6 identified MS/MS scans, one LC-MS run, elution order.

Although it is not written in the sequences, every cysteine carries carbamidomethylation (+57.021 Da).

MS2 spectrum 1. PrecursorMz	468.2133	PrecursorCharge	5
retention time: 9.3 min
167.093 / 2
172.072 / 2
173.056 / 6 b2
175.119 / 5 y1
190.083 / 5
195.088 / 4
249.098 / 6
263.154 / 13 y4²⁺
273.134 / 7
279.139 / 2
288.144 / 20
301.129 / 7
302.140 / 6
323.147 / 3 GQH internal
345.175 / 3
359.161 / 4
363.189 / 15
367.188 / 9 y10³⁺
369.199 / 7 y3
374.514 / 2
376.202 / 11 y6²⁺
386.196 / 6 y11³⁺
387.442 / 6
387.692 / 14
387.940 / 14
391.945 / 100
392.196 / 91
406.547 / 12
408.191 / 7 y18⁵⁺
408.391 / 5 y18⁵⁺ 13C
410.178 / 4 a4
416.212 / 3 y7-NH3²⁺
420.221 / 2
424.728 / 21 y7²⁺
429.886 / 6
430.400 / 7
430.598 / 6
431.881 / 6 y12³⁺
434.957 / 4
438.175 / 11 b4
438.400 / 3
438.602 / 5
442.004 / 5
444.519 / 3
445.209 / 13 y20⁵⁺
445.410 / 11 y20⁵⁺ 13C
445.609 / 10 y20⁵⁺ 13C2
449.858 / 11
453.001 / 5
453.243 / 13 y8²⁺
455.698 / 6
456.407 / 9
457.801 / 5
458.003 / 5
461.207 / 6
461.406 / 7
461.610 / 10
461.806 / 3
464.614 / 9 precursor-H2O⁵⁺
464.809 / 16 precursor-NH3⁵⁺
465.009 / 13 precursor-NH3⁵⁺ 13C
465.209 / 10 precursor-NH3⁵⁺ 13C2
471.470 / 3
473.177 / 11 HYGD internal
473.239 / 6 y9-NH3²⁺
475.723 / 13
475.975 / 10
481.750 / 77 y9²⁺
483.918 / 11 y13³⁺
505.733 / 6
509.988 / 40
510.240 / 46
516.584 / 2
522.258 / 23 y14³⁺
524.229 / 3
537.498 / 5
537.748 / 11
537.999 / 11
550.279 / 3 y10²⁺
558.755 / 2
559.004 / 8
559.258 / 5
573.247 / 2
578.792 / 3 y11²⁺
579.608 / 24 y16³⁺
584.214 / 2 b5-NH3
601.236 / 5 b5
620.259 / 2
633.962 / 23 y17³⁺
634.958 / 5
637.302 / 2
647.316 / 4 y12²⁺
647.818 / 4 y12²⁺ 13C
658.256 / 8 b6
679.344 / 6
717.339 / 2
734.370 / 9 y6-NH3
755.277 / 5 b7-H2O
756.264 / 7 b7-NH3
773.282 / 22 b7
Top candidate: DGQHYGDDRHGHGGPPERHGR
How sure: very high, 99%
Runners-up: n/a
PTMs: none; Calculated monoisotopic mass: 2336.0292 Da; Protein match: Scaffold attachment factor B2 (SAFB2, Q14151); Organism: Homo sapiens; Stretches of unproven order: P16-E17, H19-G20

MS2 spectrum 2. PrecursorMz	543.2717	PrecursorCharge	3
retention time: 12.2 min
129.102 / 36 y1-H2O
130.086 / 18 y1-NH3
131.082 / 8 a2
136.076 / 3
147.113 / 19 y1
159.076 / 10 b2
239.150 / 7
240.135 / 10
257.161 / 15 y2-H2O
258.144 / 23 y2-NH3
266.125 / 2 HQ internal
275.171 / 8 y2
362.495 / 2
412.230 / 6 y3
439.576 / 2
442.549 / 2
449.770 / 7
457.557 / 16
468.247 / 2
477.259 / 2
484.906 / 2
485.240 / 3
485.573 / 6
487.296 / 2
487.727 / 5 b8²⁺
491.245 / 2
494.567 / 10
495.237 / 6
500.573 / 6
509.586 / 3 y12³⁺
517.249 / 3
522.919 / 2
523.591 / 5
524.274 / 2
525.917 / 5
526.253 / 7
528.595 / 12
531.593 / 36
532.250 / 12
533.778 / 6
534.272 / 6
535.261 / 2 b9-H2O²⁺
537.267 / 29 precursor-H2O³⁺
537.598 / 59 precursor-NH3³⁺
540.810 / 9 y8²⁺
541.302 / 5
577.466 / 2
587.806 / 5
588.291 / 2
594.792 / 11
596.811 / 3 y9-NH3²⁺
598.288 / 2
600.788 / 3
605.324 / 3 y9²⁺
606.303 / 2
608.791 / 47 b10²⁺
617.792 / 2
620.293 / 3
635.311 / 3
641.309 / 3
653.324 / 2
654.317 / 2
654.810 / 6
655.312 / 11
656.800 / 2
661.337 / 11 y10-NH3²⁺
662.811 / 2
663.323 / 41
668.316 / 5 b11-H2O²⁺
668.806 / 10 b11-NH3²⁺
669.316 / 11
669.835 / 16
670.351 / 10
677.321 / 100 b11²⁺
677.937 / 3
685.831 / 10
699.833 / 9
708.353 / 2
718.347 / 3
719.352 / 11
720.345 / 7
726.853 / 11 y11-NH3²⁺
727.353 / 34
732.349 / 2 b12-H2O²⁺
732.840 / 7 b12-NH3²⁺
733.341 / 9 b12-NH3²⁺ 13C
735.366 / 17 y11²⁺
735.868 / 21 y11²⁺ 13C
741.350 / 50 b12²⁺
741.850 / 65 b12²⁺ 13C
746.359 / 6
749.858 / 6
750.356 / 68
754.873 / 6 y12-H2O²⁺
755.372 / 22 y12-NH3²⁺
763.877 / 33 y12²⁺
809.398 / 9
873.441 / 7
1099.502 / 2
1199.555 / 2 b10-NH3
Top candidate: TGMEENRRLEHQK
How sure: very high, 99%
Runners-up: n/a
PTMs: none; Calculated monoisotopic mass: 1626.7896 Da; Protein match: Chromodomain-helicase-DNA-binding protein 8 (CHD8, Q9HCK8); Organism: Homo sapiens; Stretches of unproven order: M3-E4, N6-R8, L9-E10

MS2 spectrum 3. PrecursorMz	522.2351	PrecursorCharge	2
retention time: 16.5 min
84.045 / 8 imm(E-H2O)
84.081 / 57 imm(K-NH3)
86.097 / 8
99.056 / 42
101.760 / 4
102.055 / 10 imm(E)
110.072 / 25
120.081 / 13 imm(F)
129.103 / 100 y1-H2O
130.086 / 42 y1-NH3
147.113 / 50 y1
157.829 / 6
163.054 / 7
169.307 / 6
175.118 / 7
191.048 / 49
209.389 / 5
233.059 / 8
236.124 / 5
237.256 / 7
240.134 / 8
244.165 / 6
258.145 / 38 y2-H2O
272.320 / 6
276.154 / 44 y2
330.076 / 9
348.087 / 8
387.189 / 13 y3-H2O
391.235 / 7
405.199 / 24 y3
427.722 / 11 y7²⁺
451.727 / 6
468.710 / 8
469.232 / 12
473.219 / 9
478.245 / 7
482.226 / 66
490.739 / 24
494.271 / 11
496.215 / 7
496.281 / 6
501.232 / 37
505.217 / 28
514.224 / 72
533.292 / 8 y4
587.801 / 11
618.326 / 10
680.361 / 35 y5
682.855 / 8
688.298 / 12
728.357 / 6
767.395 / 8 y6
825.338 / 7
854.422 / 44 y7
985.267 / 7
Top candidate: (+42.01)-M(+15.99)SSFKEEK
How sure: high, 90%
Runners-up: n/a
PTMs: acetylation on the N-terminus and oxidation on M1; Calculated monoisotopic mass: 1042.4641 Da; Protein match: Scaffold attachment factor B2 (SAFB2, Q14151); Organism: Homo sapiens; Stretches of unproven order: none

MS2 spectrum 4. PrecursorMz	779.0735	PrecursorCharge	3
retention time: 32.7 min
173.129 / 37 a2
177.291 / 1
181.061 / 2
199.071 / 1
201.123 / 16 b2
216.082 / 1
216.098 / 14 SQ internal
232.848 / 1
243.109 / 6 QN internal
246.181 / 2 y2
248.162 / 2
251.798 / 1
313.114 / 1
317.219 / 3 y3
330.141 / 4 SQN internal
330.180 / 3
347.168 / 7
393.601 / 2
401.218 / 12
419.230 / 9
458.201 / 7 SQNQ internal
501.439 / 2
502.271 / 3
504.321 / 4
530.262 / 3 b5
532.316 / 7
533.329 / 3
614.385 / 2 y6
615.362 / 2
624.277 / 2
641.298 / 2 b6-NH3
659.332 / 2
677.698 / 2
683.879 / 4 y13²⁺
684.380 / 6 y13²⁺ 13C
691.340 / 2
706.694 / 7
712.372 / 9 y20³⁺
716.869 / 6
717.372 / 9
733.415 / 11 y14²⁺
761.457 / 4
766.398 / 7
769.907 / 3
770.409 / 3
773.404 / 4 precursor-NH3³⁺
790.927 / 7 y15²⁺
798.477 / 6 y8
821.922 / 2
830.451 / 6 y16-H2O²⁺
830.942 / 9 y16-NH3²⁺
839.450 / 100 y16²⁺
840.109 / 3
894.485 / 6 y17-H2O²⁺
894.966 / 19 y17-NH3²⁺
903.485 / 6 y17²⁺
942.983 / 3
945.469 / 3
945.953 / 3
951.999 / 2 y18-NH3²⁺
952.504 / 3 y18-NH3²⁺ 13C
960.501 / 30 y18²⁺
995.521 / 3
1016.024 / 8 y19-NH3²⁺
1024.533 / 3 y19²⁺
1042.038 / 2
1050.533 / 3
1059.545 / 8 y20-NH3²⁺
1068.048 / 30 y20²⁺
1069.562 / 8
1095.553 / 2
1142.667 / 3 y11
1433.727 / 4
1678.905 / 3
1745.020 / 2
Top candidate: TVSQNQPDVSHTSRPSPSIAVK
How sure: very high, 99%
Runners-up: n/a
PTMs: none; Calculated monoisotopic mass: 2334.1928 Da; Protein match: Zinc finger and BTB domain-containing protein 21 (ZBTB21, Q9ULJ3); Organism: Homo sapiens; Stretches of unproven order: T1-V2, S10-H11, T12-R14, P15-S16, P17-I19, V21-K22

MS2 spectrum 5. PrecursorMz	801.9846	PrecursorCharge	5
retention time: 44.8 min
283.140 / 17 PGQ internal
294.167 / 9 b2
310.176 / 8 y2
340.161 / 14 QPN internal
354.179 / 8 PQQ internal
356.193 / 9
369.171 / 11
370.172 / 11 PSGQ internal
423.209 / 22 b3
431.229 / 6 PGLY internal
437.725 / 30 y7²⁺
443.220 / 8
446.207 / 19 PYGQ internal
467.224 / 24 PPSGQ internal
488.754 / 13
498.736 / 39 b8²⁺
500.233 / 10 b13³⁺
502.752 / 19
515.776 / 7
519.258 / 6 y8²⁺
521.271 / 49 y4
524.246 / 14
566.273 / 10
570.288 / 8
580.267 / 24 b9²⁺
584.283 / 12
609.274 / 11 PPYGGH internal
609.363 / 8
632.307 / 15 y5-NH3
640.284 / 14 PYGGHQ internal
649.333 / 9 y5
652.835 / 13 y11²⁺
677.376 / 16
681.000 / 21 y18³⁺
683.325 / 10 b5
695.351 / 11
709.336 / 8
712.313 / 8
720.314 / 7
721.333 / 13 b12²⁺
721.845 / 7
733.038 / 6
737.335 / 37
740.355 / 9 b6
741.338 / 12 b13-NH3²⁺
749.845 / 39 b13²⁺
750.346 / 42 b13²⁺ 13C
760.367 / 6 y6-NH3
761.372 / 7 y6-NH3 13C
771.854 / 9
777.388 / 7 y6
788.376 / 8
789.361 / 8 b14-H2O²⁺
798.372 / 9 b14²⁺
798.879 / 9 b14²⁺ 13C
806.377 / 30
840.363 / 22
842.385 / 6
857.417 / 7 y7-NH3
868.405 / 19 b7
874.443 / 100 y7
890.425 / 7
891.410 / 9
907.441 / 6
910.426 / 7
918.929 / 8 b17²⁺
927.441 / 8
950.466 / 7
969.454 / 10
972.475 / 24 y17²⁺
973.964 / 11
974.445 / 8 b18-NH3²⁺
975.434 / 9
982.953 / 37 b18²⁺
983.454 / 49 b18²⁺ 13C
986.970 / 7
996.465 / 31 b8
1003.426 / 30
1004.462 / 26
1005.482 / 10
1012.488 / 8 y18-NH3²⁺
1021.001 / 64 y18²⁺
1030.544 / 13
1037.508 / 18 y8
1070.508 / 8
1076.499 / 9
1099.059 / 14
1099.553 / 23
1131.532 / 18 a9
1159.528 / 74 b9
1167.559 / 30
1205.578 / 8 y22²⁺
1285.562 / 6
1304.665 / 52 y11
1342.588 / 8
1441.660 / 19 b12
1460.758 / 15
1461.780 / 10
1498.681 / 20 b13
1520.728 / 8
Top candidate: RHEPYGQQYPGQGPPSGQPPYGGHQPGLYPQQPNYK selected as M+1
How sure: high, 90%
Runners-up: n/a
PTMs: none; Calculated monoisotopic mass: 4003.8779 Da; Protein match: AT-rich interactive domain-containing protein 1B (ARID1B, Q8NFD5); Organism: Homo sapiens; Stretches of unproven order: R1-H2, P4-Y5, P10-Q12, P15-G17, P20-Q25, P26-L28, P33-N34, Y35-K36

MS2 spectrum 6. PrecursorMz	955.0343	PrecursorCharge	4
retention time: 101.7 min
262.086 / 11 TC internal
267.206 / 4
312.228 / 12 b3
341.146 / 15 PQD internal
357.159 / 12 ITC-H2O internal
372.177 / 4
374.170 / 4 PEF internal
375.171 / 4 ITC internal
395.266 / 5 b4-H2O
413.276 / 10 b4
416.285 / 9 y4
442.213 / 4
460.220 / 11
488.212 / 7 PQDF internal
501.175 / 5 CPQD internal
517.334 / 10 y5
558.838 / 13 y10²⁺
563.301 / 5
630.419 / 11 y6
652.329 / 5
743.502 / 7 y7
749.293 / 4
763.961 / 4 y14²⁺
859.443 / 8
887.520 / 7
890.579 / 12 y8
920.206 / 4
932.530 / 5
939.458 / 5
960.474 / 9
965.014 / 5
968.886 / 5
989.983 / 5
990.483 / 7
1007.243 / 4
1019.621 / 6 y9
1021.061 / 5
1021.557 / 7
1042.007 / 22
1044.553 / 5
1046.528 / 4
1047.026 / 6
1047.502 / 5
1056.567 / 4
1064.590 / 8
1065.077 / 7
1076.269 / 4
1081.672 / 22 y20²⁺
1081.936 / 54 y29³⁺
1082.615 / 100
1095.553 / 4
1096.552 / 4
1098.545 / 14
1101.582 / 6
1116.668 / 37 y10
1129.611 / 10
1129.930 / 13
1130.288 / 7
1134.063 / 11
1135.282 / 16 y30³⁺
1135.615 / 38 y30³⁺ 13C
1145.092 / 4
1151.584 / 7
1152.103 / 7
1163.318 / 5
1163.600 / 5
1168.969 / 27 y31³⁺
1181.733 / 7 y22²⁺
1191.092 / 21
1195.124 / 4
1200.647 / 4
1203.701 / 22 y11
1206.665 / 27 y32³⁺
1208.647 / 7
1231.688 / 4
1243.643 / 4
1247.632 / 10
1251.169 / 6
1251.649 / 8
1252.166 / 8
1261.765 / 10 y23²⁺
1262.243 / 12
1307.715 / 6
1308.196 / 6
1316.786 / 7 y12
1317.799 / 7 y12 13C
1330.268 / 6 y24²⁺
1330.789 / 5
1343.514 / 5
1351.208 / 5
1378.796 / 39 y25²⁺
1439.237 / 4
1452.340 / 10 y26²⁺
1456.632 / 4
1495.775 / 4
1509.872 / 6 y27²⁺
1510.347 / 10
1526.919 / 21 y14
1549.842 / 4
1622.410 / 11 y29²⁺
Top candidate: VVITCPQDFPHCSIPLRVGLPLLSPEFLLTGVLK selected as M+1
How sure: high, 85%
Runners-up: n/a
PTMs: only the fixed ones; Calculated monoisotopic mass: 3815.0882 Da; Protein match: Mediator of DNA damage checkpoint protein 1 (MDC1, Q14676); Organism: Homo sapiens; Stretches of unproven order: P6-Q7, S13-I14, P15-L20, P21-L22, G31-K34

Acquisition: Taxonomy: Homo sapiens. Experimental condition: strain: U2OS; treatment: hydroxyurea; time: 2 h; extract: His10-SUMO-2 conjugate purification (denaturing). The digestion used trypsin. Fragmentation = HCD.